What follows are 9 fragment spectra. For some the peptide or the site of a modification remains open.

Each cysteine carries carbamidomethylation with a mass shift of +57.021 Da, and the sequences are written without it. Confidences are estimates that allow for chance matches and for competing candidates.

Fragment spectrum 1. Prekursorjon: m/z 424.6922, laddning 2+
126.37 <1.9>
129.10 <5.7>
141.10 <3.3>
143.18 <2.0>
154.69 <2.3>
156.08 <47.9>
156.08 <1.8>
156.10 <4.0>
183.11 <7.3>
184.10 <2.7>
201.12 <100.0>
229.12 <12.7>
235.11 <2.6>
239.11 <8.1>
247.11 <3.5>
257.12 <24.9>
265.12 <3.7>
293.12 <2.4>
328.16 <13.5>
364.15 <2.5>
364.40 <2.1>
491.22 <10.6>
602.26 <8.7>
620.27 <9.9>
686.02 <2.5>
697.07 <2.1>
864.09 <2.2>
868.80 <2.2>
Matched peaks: 156.08 y1, 201.12 a2, 229.12 b2, 235.11 YA internal, 239.11 y2-18, 257.12 y2, 265.12 EY-28 internal, 293.12 EY internal, 328.16 y3, 364.15 EYA internal, 491.22 y4, 602.26 y5-18, 620.27 y5
Peptide: DLEYATH
Confidence in the match: 98%
PTMs: none
Measured neutral mass: 847.370 Da

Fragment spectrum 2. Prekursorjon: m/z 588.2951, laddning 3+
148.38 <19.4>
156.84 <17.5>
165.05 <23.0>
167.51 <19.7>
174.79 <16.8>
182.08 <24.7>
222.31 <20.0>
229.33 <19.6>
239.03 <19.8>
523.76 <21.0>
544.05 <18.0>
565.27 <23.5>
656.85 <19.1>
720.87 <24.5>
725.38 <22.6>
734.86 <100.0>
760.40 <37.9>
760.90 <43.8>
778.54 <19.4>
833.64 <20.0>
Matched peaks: 182.08 y1, 565.27 b10^2, 734.86 b13^2, 760.40 y13^2, 760.90 y13^2 M+1
Peptide: DQASGRTQREPLEIY
Confidence in the match: 90%
PTMs: none
Source protein: Transcription-associated protein 1 isoform X1 (LOC113501572, A0A7E5WD32)
Residues: 2709-2723
Organism: Trichoplusia ni
Measured neutral mass: 1761.863 Da

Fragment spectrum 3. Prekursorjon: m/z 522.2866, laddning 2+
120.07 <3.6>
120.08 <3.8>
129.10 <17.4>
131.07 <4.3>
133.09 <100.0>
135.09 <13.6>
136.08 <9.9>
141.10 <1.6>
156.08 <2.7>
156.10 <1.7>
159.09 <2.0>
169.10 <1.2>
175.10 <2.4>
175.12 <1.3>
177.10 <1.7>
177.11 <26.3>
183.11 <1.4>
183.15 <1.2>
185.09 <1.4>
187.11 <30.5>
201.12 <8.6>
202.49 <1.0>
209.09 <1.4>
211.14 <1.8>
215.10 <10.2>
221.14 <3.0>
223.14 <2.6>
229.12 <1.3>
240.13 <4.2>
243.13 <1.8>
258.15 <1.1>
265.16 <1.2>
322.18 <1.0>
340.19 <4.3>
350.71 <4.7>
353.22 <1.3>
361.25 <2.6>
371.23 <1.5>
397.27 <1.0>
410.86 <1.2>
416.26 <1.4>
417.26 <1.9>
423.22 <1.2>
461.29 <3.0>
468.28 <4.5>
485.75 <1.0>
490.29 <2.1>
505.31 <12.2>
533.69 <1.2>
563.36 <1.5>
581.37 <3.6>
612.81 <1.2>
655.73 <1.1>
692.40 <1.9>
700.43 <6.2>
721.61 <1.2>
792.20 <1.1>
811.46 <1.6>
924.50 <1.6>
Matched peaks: 120.07 y1, 187.11 a2, 215.10 b2, 350.71 y6^2, 361.25 y3, 490.29 y4, 700.43 y6, 811.46 y7-18, 924.50 b8
Peptide: DVEPLEKIT
Confidence in the match: 80%
Measured neutral mass: 1042.559 Da

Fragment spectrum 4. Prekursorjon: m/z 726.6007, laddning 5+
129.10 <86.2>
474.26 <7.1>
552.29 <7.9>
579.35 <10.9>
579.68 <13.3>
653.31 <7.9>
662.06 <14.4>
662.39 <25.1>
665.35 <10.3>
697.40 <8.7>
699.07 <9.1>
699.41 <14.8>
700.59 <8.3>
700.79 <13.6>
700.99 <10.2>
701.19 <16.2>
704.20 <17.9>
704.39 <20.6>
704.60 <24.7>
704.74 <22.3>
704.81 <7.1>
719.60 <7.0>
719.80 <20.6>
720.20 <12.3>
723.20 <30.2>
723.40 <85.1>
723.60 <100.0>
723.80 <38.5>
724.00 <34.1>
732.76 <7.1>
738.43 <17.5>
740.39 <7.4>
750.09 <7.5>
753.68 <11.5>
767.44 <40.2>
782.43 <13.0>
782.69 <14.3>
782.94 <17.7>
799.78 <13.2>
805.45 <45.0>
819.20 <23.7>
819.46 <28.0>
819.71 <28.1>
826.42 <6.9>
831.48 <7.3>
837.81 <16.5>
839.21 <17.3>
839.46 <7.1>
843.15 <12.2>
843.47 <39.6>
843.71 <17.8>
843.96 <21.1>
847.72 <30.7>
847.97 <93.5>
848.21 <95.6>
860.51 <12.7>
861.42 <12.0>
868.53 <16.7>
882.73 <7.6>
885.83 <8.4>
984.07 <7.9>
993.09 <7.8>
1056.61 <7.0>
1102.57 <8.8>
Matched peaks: 579.35 y14^3, 579.68 y14^3 M+1, 662.06 y16^3, 662.39 y16^3 M+1, 665.35 b11^2, 699.41 y11^2, 704.74 y17^3, 723.20 prec-17^5, 723.40 prec-17^5 M+1, 723.60 prec-17^5 M+2, 723.80 prec-17^5 M+3, 738.43 y18^3, 767.44 y19^3, 805.45 y20^3, 843.15 y21^3, 861.42 b7, 868.53 y14^2, 885.83 y22^3, 984.07 y16-17^2, 1056.61 y17^2, 1102.57 b9
Peptide: [+42.0106]-AKNFDRSLQLNSTQFTPLKNKRNRQLLARE
Confidence in the match: 90%
PTMs: acetylation on the N-terminus
Source protein: Nuclear pore complex protein (LOC113505821, A0A7E5WVA0)
Residues: 2-31
Organism: Trichoplusia ni
Measured neutral mass: 3627.967 Da

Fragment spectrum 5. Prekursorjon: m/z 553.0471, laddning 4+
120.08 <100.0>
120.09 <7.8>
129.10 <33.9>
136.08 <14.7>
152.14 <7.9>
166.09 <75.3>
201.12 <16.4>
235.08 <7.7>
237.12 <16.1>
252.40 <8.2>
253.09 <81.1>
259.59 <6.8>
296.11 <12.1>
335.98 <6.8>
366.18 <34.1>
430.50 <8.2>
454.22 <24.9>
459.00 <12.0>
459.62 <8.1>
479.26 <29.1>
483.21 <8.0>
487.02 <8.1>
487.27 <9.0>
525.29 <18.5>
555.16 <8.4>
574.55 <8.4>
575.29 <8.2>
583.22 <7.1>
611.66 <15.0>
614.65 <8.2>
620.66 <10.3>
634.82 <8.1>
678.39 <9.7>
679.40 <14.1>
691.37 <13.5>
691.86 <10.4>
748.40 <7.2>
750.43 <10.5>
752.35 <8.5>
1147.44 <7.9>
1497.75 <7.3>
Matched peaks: 120.08 imm. F, 136.08 imm. Y, 166.09 y1, 235.08 b2-18, 237.12 y2, 253.09 b2, 366.18 b3, 479.26 b4, 620.66 b16^3
Peptide: DHIIPGKVQPSHKVCYIAF
Confidence in the match: 90%
PTMs: only the fixed ones
Source protein: Uncharacterized protein LOC113496988 (LOC113496988, A0A7E5VVB0)
Residues: 262-280
Organism: Trichoplusia ni
Measured neutral mass: 2208.159 Da

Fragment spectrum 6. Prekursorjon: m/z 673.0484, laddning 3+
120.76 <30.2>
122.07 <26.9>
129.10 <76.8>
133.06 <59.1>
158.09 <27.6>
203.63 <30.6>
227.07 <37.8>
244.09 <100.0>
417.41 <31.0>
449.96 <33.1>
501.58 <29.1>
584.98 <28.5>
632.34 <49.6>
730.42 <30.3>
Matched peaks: 227.07 b2-17, 244.09 b2, 632.34 b5, 730.42 y6
Peptide: DQFKLLKISVDQVKDQI
Confidence in the match: 60%
Measured neutral mass: 2016.123 Da

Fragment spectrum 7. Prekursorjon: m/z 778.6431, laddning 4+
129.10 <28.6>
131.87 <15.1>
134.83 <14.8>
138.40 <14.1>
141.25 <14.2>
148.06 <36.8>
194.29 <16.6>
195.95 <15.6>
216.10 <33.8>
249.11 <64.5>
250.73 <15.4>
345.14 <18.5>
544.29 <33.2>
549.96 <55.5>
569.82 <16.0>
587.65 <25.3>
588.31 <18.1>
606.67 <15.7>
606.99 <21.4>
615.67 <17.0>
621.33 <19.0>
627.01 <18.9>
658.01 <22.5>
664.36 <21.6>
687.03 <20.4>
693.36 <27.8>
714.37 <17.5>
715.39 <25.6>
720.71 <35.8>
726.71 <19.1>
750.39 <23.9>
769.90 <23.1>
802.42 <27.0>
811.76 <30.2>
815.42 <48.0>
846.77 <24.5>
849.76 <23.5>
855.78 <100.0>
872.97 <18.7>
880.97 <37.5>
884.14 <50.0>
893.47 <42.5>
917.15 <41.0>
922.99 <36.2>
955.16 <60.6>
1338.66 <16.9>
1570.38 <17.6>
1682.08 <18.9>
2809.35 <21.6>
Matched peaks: -
Peptide: none found
Measured neutral mass: 3110.543 Da

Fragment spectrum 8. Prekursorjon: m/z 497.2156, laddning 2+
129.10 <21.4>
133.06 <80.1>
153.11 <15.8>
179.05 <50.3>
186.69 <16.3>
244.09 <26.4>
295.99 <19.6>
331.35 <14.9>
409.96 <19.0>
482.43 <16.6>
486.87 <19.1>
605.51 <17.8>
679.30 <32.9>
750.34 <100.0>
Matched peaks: 179.05 y1, 244.09 b2, 679.30 y5, 750.34 y6
Peptide: DQACRALC
Confidence in the match: 85%
PTMs: only the fixed ones
Source protein: Talin-1 isoform X1 (LOC113499982, A0A7E5W6Y1)
Residues: 1492-1499
Organism: Trichoplusia ni
Measured neutral mass: 992.417 Da

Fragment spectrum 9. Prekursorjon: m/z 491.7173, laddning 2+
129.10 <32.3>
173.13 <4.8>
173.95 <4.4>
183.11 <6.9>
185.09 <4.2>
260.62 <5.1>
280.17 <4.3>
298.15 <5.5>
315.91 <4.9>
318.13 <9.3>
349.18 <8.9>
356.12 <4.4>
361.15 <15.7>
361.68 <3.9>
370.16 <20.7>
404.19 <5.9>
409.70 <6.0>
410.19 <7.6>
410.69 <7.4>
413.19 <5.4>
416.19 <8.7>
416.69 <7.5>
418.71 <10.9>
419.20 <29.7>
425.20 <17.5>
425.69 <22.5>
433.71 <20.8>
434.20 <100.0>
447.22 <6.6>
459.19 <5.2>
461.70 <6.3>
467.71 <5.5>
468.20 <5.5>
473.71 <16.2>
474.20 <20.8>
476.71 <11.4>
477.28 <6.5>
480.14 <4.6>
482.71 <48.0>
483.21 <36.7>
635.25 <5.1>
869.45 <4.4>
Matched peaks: -
Peptide: no reliable match
Measured neutral mass: 981.420 Da

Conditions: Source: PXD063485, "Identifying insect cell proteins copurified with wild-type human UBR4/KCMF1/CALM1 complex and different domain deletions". This one is from Trichoplusia ni. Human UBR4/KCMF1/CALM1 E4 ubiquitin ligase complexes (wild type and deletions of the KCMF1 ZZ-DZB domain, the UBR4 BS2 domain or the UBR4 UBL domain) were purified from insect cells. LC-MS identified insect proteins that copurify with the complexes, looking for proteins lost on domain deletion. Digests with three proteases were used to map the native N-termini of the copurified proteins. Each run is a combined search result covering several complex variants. Experimental condition: strain: High Five cells; material: purified recombinant human UBR4/KCMF1/CALM1 complex with copurified insect proteins; extract: HisTrap affinity and size-exclusion purification. The proteins were cleaved with Asp-N. The instrument was Orbitrap Exploris 480, and the fragmentation method was HCD.